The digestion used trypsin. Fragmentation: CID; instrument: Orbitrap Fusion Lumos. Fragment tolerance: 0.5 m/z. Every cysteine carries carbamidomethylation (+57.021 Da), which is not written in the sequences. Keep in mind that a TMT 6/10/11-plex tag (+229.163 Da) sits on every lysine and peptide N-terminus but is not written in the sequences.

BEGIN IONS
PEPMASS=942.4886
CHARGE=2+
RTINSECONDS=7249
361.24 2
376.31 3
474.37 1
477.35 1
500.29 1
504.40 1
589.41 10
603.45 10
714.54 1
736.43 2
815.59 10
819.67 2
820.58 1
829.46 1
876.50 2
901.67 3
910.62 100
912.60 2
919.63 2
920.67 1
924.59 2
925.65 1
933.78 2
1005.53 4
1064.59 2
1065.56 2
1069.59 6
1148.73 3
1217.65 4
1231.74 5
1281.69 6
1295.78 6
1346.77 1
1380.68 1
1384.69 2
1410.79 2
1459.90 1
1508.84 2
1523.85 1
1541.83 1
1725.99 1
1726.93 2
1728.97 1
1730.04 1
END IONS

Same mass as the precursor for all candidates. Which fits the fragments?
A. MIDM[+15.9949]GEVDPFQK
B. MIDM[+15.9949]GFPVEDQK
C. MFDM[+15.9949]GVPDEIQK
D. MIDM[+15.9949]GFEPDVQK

Answer: D, MIDM[+15.9949]GFEPDVQK.

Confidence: 0.99
Interpreted peaks: 376.31 = y1 +K | 504.40 = y2 +Q | 603.45 = y3 +V | 815.59 = y5 +PD | 1148.73 = y8 +GFE | 1295.78 = y9 +M[+15.9949] | 474.37 = b2 +MI | 589.41 = b3 +D | 736.43 = b4 +M[+15.9949] | 1069.59 = b7 +GFE | 1281.69 = b9 +PD | 1508.84 = b11 +VQ